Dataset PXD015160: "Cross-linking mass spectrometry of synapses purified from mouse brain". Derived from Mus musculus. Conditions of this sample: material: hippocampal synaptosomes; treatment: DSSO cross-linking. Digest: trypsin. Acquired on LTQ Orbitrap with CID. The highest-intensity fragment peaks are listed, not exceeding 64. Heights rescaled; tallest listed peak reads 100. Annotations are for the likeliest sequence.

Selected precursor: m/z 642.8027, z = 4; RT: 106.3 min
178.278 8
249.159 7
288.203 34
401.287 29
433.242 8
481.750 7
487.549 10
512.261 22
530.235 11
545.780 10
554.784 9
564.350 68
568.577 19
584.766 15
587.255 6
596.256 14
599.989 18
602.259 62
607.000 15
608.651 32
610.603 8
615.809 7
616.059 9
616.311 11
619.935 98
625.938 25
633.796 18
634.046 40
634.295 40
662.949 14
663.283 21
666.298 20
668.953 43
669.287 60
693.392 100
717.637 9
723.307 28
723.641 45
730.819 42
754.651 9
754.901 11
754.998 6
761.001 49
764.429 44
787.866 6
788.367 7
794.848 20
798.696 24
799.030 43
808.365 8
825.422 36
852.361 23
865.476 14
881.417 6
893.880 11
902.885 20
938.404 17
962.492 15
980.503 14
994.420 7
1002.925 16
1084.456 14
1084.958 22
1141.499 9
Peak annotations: [(693.392, "y5"), (564.350, "y4"), (602.259, "b15+++"), (669.287, "b17+++ iso1"), (761.001, "b19+++"), (723.641, "b18+++ iso1"), (764.429, "y6"), (799.030, "b20+++ iso1"), (668.953, "b17+++"), (730.819, "b12++"), (288.203, "y2"), (401.287, "y3"), (723.307, "b18+++"), (625.938, "b16+++"), (798.696, "b20+++"), (852.361, "b14++"), (1084.958, "b18++ iso1"), (794.848, "b13++"), (902.885, "b15++"), (666.298, "b11++"), (568.577, "b14+++"), (938.404, "b16++"), (1002.925, "b17++"), (962.492, "y8-H2O"), (584.766, "b10++"), (865.476, "y7"), (980.503, "y8"), (1084.456, "b18++"), (530.235, "b13+++"), (893.880, "b15-H2O++"), (487.549, "b12+++"), (545.780, "y9-H2O++"), (554.784, "y9++"), (433.242, "y7++"), (481.750, "y8-H2O++"), (994.420, "b17-NH3++")]
Best hit: KIDHFPEDADYEQDTAEYLLR, 99%
Modified residues: none
Formula: C114H166N28O40
Monoisotopic mass: 2567.1816 Da
Precursor mass error: +0.0 ppm
Explained intensity: 67%
Backbone bonds with an ion: 11 of 20
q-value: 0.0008
Taxon: Mus musculus
Observed mass: 2567.182 Da
Stretches of unproven order: K1-D10